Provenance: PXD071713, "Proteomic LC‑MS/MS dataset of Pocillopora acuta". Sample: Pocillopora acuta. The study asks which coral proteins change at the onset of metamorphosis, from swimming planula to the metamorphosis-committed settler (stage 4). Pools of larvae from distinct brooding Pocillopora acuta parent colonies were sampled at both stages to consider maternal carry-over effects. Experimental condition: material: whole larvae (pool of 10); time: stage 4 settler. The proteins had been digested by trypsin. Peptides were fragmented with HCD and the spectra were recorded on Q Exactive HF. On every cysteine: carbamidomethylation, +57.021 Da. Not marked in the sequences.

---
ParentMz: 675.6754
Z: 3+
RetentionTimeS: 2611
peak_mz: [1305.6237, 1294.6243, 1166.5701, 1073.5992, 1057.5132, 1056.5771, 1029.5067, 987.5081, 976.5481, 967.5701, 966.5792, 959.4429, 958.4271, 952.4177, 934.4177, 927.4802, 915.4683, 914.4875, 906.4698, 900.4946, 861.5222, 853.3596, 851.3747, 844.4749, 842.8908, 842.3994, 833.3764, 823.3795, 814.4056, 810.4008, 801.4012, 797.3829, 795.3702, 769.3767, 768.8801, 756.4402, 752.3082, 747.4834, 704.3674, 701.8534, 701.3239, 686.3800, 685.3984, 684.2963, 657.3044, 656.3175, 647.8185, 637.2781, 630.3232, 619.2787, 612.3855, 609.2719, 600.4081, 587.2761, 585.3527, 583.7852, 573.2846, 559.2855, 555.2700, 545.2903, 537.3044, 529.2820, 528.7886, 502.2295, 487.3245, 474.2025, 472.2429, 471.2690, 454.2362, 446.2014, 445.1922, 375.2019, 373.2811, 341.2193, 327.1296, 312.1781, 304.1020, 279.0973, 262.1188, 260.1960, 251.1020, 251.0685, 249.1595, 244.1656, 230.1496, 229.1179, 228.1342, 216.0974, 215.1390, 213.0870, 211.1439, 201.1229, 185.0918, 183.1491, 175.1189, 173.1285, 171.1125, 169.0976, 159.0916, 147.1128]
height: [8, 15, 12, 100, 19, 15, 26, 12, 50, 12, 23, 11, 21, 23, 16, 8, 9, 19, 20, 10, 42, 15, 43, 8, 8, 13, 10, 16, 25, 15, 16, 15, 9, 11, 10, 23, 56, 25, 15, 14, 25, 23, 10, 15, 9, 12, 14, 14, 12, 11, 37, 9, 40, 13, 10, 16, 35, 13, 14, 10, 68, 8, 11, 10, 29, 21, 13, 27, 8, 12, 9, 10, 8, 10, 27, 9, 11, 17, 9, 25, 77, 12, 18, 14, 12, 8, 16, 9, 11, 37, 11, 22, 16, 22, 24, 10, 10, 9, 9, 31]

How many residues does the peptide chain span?
17 amino acid residues.

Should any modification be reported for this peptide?
Yes. What should be reported: deamidation on N10.

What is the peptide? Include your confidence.
DYTKEDVTPN[+0.9840]NFLNILK
Match confidence: fairly high
Competing matches: DYTKEDVTPNN[+0.9840]FLNILK - very low
Localization is not certain.

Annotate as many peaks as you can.
147.11 is y1; 244.17 is y4^2; 251.10 is a2; 260.20 is y2; 279.10 is b2; 327.13 is internal PN[+0.9840]N; 341.22 is internal LNI; 373.28 is y3; 375.20 is internal NFL; 445.19 is internal EDVT; 472.24 is internal KEDV; 487.32 is y4; 528.79 is y9-NH3^2; 537.30 is y9^2; 600.41 is y5; 619.28 is b5-H2O; 637.28 is b5; 701.32 is internal PN[+0.9840]NFLN; 747.48 is y6; 752.31 is b6; 823.38 is a7; 833.38 is b7-H2O; 851.37 is b7; 861.52 is y7; 934.42 is b8-H2O; 952.42 is b8; 976.55 is y8; 1056.58 is y9-NH3; 1073.60 is y9

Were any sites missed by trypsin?
1 in total, after K4.

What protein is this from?
legumain (PMEA_00022490, A0AAU9XFC9, Pocillopora meandrina), residues 95 to 111.

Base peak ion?
Ion y9 is the peak at m/z 1073.5992: the last 9 residues (PNNFLNILK), charge 1+.